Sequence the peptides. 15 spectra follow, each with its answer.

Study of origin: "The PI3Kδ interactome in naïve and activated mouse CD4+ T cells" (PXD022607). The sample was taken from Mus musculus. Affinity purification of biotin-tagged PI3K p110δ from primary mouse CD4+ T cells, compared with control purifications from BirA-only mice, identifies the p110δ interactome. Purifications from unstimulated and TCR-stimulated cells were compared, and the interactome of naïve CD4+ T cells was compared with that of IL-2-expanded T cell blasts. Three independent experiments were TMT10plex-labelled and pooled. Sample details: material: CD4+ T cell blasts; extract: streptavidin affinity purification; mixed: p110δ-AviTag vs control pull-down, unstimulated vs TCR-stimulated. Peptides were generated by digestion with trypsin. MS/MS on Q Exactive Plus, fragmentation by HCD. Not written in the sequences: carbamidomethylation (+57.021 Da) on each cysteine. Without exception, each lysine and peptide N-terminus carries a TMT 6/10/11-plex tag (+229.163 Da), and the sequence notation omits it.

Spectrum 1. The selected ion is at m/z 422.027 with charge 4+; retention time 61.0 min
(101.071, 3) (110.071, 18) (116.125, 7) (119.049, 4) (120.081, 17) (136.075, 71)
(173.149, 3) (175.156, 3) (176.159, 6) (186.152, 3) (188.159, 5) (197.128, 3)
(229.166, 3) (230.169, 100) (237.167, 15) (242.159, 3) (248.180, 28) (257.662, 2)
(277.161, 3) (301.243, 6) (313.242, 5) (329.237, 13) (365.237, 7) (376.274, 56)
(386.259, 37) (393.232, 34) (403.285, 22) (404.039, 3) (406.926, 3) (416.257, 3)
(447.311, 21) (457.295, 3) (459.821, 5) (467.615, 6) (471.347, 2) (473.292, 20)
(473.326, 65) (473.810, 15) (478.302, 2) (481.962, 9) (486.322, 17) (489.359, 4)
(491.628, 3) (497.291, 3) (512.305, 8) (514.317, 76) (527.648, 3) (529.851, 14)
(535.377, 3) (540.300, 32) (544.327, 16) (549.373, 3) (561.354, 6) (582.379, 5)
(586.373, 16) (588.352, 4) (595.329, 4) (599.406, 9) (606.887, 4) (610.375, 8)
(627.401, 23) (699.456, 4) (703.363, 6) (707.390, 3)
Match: VGQLLKDPK
Confidence in the match: very high, 99%
Also possible: n/a
What each peak is: intact tag at 230.169; b3+ at 514.317; y2+ at 473.326; y1+ at 376.274; b2+ at 386.259; b4+ at 627.401; a3+ at 486.322; int LKD at 586.373; y2++ at 237.167; y5++ at 529.851; b1+ at 329.237; a4+ at 599.406; b4-NH3+ at 610.375; a1+ at 301.243; y3+ at 588.352; b7++ at 606.887; int LLKD at 699.456; b6++ at 549.373; Imm-Q at 101.071; b3-NH3+ at 497.291

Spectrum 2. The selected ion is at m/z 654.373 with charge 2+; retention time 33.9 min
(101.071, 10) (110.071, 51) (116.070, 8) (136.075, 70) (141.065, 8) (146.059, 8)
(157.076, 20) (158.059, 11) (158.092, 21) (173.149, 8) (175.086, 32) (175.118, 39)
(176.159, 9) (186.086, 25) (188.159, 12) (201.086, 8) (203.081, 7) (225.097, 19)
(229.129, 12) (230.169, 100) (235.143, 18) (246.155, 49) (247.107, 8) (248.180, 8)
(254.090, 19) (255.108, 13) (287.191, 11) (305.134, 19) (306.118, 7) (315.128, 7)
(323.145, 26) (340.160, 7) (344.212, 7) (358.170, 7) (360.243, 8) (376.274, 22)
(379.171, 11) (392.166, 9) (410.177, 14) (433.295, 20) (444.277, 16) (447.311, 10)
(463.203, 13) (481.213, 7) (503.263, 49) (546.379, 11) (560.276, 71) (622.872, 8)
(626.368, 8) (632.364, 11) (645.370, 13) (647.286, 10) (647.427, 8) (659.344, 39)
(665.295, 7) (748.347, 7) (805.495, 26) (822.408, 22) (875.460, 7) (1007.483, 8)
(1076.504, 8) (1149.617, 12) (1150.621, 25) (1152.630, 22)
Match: GTDGTTLGK
Confidence in the match: high, 90%
Also possible: n/a
What each peak is: intact tag at 230.169; b3+ at 503.263; y6+ at 805.495; y1+ at 376.274; y2+ at 433.295; precursor-H2O++ at 645.370; b1+ at 287.191; y3+ at 546.379; y4+ at 647.427; a2+ at 360.243; b7+ at 875.460

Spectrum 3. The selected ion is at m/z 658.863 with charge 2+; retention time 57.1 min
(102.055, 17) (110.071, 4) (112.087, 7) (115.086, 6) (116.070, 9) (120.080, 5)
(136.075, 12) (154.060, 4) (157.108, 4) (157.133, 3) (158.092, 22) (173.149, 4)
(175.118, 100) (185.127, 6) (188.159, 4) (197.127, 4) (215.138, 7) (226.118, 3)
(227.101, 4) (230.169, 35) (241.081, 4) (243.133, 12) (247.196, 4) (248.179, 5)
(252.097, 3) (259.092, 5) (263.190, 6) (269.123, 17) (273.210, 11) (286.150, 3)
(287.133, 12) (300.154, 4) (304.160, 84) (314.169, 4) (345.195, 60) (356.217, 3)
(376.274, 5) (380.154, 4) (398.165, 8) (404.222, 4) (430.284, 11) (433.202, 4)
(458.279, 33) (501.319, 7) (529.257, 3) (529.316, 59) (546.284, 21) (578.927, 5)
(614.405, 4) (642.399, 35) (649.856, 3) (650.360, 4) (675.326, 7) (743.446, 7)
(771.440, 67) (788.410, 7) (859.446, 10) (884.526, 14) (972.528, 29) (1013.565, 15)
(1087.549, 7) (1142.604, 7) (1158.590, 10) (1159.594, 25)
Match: DLAIEIEER
Confidence in the match: very high, 99%
Also possible: n/a
What each peak is: y1+ at 175.118; y2+ at 304.160; b5+ at 771.440; b1+ at 345.195; b3+ at 529.316; b4+ at 642.399; intact tag at 230.169; b2+ at 458.279; y8+ at 972.528; y1-NH3+ at 158.092; y4+ at 546.284; Imm-E at 102.055; b7+ at 1013.565; b6+ at 884.526; int IE at 243.133; y2-NH3+ at 287.133; a2+ at 430.284; y7+ at 859.446; a5+ at 743.446; b8+ at 1142.604; a3+ at 501.319; y5+ at 675.326; int IE-CO at 215.138; y6+ at 788.410; Imm-R-NH3 at 112.087; int LA at 185.127; int EE at 259.092; precursor-H2O++ isotope at 650.360; y3+ at 433.202; a4+ at 614.405; y1-H2O+ at 157.108; int AIE at 314.169; int EE-H2O at 241.081; y4-NH3+ at 529.257; precursor-H2O++ at 649.856; y2-H2O+ at 286.150; int IEI at 356.217; int LA-CO at 157.133

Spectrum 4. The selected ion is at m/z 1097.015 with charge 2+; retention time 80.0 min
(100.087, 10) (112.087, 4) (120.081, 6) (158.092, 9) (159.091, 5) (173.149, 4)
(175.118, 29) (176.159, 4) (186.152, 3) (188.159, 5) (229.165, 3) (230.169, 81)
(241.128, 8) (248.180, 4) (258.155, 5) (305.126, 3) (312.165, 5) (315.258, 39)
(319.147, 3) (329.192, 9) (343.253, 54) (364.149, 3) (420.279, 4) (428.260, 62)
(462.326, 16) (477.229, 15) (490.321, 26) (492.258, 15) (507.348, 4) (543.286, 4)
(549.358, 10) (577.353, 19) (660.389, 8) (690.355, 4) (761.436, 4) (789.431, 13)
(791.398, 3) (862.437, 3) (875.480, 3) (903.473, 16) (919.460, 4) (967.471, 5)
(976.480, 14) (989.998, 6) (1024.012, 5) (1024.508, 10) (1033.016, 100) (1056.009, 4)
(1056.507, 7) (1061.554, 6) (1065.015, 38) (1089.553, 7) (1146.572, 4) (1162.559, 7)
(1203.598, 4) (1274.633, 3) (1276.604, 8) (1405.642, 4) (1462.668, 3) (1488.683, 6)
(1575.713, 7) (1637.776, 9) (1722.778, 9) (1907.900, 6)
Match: LFSM(ox)ENWGGATFDVAM(ox)R
Confidence in the match: high, 90%
Also possible: n/a
What each peak is: intact tag at 230.169; y4-CH4SO+ at 428.260; b1+ at 343.253; a1+ at 315.258; precursor-CH4SO++ at 1065.015; y1+ at 175.118; b2+ at 490.321; b3+ at 577.353; b6-CH4SO+ at 903.473; a2+ at 462.326; y4+ at 492.258; y10-CH4SO+ at 976.480; b5-CH4SO+ at 789.431; a3+ at 549.358; y3-CH4SO+ at 329.192; y1-NH3+ at 158.092; b13-CH4SO+ at 1637.776; y12-CH4SO+ at 1276.604; b4-CH4SO+ at 660.389; y11-CH4SO+ at 1162.559; b7-CH4SO+ at 1089.553; Imm-F at 120.081; Imm-W at 159.091; y2-CH4SO+ at 258.155; b6+ at 967.471; y13-CH4SO+ at 1405.642; y5-CH4SO+ at 543.286; b8-CH4SO+ at 1146.572; y9-CH4SO+ at 919.460; Imm-R-NH3 at 112.087; y6-CH4SO+ at 690.355; b9-CH4SO+ at 1203.598; y7-CH4SO+ at 791.398; b10-CH4SO+ at 1274.633; y2-NH3+ at 305.126; int TFD at 364.149; y8-CH4SO+ at 862.437

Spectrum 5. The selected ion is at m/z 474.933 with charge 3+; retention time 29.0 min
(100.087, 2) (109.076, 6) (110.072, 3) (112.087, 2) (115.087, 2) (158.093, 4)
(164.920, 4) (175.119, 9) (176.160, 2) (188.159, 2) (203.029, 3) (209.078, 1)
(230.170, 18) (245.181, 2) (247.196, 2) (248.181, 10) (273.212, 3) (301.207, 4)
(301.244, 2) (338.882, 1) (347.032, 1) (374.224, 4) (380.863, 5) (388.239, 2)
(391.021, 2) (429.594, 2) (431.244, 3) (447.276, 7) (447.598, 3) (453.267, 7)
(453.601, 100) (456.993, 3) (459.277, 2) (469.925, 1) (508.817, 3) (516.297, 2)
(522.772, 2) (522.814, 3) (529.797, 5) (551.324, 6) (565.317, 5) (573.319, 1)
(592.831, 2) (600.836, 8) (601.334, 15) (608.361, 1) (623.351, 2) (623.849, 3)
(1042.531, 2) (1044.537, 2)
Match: ASAGGGGKGM(ox)R
Confidence in the match: high, 90%
Also possible: n/a
What each peak is: precursor-CH4SO+++ at 453.601; intact tag at 230.170; y1+ at 175.119; b9++ at 551.324; b1+ at 301.207; y1-NH3+ at 158.093; a1+ at 273.212; b8++ at 522.814; b4+ at 516.297; b2+ at 388.239; b3+ at 459.277; Imm-R-NH3 at 112.087; b5+ at 573.319

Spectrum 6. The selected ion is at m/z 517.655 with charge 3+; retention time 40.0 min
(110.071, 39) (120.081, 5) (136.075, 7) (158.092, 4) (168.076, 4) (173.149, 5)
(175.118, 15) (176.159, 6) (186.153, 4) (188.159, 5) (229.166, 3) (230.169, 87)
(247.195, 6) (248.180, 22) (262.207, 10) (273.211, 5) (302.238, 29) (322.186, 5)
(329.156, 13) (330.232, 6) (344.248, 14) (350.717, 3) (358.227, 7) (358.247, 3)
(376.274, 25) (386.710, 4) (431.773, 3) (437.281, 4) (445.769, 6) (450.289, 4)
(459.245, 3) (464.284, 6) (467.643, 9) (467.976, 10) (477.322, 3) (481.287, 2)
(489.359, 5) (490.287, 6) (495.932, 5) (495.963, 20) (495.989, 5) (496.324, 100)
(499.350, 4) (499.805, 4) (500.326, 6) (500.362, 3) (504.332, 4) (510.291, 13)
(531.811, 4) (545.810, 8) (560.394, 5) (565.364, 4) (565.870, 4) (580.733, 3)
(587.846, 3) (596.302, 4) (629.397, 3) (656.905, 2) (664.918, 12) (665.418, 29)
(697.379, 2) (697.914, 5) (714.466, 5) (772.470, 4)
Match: QKM(ox)EAIK
Confidence in the match: high, 85%
Also possible: another sequence or form - very low, 15%
What each peak is: precursor-CH4SO+++ at 496.324; intact tag at 230.169; y1+ at 376.274; b1+ at 358.227; a1+ at 330.232; y3+ at 560.394; y2+ at 489.359; y5-CH4SO+ at 772.470; b5++ at 531.811; b2++ at 358.247

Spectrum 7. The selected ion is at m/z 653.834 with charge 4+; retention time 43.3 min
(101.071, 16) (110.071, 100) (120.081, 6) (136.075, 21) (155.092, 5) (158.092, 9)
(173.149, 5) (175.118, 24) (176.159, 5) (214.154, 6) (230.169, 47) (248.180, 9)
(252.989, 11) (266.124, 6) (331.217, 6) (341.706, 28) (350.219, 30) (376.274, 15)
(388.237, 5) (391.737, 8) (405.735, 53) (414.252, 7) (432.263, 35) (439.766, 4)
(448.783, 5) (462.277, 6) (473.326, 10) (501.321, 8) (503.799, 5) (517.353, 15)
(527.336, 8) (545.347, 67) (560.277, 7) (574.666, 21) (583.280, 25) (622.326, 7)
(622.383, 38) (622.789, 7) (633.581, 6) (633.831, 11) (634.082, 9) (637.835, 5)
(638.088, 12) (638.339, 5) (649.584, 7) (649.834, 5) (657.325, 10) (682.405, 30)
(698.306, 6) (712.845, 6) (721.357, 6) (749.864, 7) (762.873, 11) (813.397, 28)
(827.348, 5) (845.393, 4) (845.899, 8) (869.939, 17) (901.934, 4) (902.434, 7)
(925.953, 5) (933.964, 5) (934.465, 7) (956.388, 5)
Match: TTIHQLTM(ox)QKEEDTSGYR
Confidence in the match: high, 90%
Also possible: n/a
What each peak is: Imm-H at 110.071; b3+ at 545.347; b5++ at 405.735; intact tag at 230.169; b2+ at 432.263; b4+ at 682.405; y12-CH4SO++ at 813.397; b4++ at 341.706; y5+ at 583.280; y1+ at 175.118; Imm-Y at 136.075; y13-CH4SO++ at 869.939; Imm-Q at 101.071; a3+ at 517.353; precursor-CH4SO++++ isotope at 638.088; y9++ at 657.325; y1-NH3+ at 158.092; b3-H2O+ at 527.336; y12++ isotope at 845.899; y13++ isotope at 902.434; precursor-NH3++++ at 649.584; b2-H2O+ at 414.252; b6++ at 462.277; b1+ at 331.217; y6+ at 698.306; int HQ at 266.124; y10-NH3++ at 712.845; y10++ at 721.357; y8+ at 956.388; y7+ at 827.348; precursor-CH4SO++++ 2nd isotope at 638.339; precursor-CH4SO++++ at 637.835; b7-H2O++ at 503.799; precursor-NH3++++ isotope at 649.834; y12++ at 845.393; y13++ at 901.934

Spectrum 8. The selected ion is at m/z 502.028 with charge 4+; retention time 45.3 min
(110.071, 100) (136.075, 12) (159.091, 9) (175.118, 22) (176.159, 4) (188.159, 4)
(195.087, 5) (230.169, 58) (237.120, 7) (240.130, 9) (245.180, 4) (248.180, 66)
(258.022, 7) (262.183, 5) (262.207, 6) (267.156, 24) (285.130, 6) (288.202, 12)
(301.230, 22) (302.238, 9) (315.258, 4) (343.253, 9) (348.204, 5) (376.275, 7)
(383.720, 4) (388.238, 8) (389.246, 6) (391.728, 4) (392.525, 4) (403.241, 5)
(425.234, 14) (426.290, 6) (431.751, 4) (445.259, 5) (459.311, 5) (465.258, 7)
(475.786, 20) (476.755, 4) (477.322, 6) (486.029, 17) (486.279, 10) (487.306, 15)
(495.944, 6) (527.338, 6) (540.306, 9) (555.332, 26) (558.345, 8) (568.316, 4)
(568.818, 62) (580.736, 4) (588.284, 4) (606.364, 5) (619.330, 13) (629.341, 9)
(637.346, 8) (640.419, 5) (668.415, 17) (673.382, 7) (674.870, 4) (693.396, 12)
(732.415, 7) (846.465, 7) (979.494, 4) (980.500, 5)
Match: ASGLHAADQNTATHLIR
Confidence in the match: high, 90%
Also possible: n/a
What each peak is: Imm-H at 110.071; intact tag at 230.169; y1+ at 175.118; y2+ at 288.202; y6-NH3+ at 693.396; b2+ at 388.238; b4+ at 558.345; b5++ at 348.204; b3+ at 445.259; b8++ at 476.755; b6++ at 383.720

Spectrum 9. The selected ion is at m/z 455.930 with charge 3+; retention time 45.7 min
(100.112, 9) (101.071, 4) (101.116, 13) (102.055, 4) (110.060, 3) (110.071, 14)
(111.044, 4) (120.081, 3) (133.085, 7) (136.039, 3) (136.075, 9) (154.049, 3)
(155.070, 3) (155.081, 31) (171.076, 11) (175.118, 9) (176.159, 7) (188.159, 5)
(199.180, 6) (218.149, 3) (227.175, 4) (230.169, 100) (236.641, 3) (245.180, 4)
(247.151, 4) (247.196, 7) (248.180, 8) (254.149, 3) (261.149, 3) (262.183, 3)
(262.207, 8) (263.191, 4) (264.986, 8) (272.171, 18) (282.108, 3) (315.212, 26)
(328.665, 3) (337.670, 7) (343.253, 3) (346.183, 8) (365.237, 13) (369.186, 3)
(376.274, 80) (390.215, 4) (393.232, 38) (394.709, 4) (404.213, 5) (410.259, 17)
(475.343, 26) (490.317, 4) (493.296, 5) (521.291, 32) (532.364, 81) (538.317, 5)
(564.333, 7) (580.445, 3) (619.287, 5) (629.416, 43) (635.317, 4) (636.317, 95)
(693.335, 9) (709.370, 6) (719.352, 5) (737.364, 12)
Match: YQDTPGVK
Confidence in the match: very high, 99%
Also possible: n/a
What each peak is: intact tag at 230.169; b3+ at 636.317; y3+ at 532.364; y1+ at 376.274; y4+ at 629.416; b1+ at 393.232; b2+ at 521.291; int PG at 155.081; y2+ at 475.343; y4++ at 315.212; a1+ at 365.237; b4+ at 737.364; Imm-Y at 136.075; a4+ at 709.370; b4-H2O+ at 719.352; b3-NH3+ at 619.287; a2+ at 493.296; Imm-Q at 101.071; int PGV at 254.149

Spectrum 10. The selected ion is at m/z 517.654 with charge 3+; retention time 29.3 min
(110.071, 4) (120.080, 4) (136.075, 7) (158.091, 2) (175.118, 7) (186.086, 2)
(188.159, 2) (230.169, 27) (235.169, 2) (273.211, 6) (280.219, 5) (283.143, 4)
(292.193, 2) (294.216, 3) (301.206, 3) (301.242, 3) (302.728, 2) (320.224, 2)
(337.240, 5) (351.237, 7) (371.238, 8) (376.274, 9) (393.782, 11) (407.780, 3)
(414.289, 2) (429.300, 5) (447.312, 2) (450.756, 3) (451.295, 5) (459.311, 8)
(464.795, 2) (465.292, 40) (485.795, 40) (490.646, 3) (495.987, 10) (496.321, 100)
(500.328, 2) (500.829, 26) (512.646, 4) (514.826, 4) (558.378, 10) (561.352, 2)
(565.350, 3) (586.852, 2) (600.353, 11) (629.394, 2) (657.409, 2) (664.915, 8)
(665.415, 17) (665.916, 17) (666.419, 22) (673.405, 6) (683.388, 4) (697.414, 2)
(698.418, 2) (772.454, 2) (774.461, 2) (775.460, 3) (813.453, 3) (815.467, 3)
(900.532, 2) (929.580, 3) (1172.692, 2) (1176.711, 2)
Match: KNLDVM(ox)K
Confidence in the match: high, 90%
Also possible: n/a
What each peak is: precursor-CH4SO+++ at 496.321; b4++ at 465.292; intact tag at 230.169; y3-CH4SO+ at 558.378; y1+ at 376.274; y2-CH4SO+ at 459.311; b2++ at 351.237; y4-CH4SO+ at 673.405; b5++ at 514.826; b3++ at 407.780; b4+ at 929.580; b1++ at 294.216; y6-CH4SO+ at 900.532

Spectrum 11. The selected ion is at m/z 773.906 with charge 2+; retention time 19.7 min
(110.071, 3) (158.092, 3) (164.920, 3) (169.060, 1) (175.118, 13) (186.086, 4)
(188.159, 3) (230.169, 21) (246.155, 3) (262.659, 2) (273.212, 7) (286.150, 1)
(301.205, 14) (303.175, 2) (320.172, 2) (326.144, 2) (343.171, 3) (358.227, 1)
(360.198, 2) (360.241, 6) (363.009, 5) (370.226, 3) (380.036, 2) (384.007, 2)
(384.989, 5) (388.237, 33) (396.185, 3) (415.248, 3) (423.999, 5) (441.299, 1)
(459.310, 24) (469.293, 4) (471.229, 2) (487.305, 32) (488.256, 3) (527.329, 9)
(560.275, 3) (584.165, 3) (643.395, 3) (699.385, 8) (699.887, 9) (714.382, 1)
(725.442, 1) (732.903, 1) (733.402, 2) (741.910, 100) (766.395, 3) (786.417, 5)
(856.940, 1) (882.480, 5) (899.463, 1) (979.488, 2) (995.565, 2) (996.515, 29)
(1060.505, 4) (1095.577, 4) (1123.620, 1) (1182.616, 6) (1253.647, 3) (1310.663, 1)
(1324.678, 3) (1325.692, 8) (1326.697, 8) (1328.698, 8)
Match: ASVPSM(ox)QIQGQR
Confidence in the match: high, 90%
Also possible: n/a
What each peak is: precursor-CH4SO++ at 741.910; b2+ at 388.237; b3+ at 487.305; y9-CH4SO+ at 996.515; a3+ at 459.310; intact tag at 230.169; b1+ at 301.205; y1+ at 175.118; a1+ at 273.212; a2+ at 360.241; y11-CH4SO+ at 1182.616; b7-CH4SO+ at 882.480; y9+ at 1060.505; b3-H2O+ at 469.293; y10-CH4SO+ at 1095.577; b2-H2O+ at 370.226; y3-NH3+ at 343.171; y1-NH3+ at 158.092; y4+ at 488.256; b8-CH4SO+ at 995.565; y2+ at 303.175; y4-NH3+ at 471.229; y3+ at 360.198; y8-CH4SO+ at 899.463; y2-NH3+ at 286.150; b9-CH4SO+ at 1123.620

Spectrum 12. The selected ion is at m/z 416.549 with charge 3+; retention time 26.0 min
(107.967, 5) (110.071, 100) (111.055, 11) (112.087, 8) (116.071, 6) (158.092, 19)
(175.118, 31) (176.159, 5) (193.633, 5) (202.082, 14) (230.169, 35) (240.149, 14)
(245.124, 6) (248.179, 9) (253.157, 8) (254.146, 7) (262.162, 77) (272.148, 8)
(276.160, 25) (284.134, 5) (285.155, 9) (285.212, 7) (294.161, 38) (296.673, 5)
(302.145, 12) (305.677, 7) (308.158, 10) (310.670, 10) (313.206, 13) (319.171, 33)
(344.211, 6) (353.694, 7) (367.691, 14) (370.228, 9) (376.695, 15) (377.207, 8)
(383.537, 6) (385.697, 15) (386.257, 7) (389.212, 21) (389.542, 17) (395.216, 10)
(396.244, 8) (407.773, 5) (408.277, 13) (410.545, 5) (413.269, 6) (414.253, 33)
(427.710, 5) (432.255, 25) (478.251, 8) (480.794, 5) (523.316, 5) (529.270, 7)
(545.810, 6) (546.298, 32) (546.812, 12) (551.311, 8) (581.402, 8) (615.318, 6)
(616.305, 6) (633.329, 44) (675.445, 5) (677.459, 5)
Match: M(ox)THSNLGSR
Confidence in the match: very high, 99%
Also possible: n/a
What each peak is: Imm-H at 110.071; y6+ at 633.329; intact tag at 230.169; b2-CH4SO+ at 414.253; y3+ at 319.171; y5+ at 546.298; y1+ at 175.118; y4+ at 432.255; y1-NH3+ at 158.092; y7-H2O++ at 376.695; y7++ at 385.697; int SN at 202.082; y3-NH3+ at 302.145; b3++ at 308.158; precursor-CH4SO+++ at 395.216; int NLG at 285.155; b2+ at 478.251; Imm-R-NH3 at 112.087; b1+ at 377.207; b3-CH4SO+ at 551.311; y5-NH3+ at 529.270; y2-NH3+ at 245.124; y6-NH3+ at 616.305; y8-NH3++ at 427.710; precursor-H2O+++ at 410.545

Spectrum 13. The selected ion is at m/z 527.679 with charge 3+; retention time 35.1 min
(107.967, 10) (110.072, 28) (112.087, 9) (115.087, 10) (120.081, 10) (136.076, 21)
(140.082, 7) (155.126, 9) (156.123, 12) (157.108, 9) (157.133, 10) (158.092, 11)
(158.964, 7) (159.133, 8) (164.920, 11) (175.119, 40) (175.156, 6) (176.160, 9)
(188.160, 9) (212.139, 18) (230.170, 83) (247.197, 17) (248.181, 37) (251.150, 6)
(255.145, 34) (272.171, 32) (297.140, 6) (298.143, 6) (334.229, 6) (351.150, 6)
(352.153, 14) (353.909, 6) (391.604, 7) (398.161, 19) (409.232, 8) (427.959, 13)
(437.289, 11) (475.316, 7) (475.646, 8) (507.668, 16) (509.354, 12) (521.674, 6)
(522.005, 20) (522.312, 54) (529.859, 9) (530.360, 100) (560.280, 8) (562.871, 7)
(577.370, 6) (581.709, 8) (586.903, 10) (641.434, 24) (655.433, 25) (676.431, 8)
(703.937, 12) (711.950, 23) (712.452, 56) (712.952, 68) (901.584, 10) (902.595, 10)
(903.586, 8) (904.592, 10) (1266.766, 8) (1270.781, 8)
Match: KKDLHPR
Confidence in the match: high, 90%
Also possible: n/a
What each peak is: b3++ at 530.360; intact tag at 230.170; y4+ at 522.312; y1+ at 175.119; y2-NH3+ at 255.145; y2+ at 272.171; Imm-H at 110.072; b5++ at 655.433; precursor-NH3+++ at 522.005; y1-NH3+ at 158.092; b4++ at 586.903; y1-H2O+ at 157.108; Imm-R-NH3 at 112.087; y3+ at 409.232; precursor-H2O+++ at 521.674

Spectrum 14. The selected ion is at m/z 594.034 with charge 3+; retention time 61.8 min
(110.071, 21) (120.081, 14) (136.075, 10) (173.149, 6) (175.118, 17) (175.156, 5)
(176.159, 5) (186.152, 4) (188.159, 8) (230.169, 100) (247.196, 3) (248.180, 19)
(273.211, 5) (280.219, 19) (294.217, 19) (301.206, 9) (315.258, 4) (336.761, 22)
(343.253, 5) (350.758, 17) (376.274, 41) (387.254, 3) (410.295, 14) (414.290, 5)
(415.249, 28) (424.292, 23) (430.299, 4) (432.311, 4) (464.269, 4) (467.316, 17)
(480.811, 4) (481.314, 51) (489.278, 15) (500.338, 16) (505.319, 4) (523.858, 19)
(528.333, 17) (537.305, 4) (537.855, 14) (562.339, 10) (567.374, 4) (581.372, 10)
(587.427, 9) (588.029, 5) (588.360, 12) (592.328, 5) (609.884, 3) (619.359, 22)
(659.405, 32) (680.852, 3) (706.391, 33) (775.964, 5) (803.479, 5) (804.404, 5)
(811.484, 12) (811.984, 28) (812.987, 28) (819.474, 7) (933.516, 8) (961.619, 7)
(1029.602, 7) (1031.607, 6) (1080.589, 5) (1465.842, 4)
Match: KIFNLSGGEK
Confidence in the match: very high, 99%
Also possible: n/a
What each peak is: intact tag at 230.169; b4++ at 481.314; y1+ at 376.274; y5+ at 706.391; b3++ at 424.292; y4+ at 619.359; b1++ at 294.217; b2++ at 350.758; Imm-F at 120.081; b5++ at 537.855; precursor-NH3+++ at 588.360; b6++ at 581.372; y3+ at 562.339; b1+ at 587.427; y7+ at 933.516; y6+ at 819.474; b4+ at 961.619; y8+ at 1080.589; precursor-H2O+++ at 588.029; y2+ at 505.319; b7++ at 609.884

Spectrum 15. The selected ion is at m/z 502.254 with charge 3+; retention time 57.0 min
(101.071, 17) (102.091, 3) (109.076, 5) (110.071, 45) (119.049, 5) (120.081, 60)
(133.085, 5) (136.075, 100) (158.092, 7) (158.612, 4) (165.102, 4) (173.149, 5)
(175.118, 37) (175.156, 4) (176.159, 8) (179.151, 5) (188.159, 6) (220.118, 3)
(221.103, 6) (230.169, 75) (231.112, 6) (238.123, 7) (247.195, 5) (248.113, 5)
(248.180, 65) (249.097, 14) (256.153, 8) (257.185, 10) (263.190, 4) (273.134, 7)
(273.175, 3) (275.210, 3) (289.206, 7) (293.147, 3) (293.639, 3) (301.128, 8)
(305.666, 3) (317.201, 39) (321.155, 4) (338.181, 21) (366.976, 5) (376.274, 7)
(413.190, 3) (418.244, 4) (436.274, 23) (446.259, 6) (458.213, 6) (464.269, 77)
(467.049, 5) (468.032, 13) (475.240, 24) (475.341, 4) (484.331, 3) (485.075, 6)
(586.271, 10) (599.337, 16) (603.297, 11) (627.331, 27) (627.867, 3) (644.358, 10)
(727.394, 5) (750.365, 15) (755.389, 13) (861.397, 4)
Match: SFYQFQHYR
Confidence in the match: very high, 99%
Also possible: n/a
What each peak is: Imm-Y at 136.075; b2+ at 464.269; intact tag at 230.169; Imm-F at 120.081; Imm-H at 110.071; b1+ at 317.201; y1+ at 175.118; b3+ at 627.331; y3+ at 475.240; a2+ at 436.274; y2+ at 338.181; Imm-Q at 101.071; a3+ at 599.337; y5+ at 750.365; b4+ at 755.389; y4+ at 603.297; y4-NH3+ at 586.271; int HY at 301.128; y1-NH3+ at 158.092; y3++ at 238.123; int HY-CO at 273.134; a1+ at 289.206; b2-H2O+ at 446.259; y3-NH3+ at 458.213; a4+ at 727.394; y6-NH3+ at 861.397; y2-NH3+ at 321.155; int FQH at 413.190; y4-NH3++ at 293.639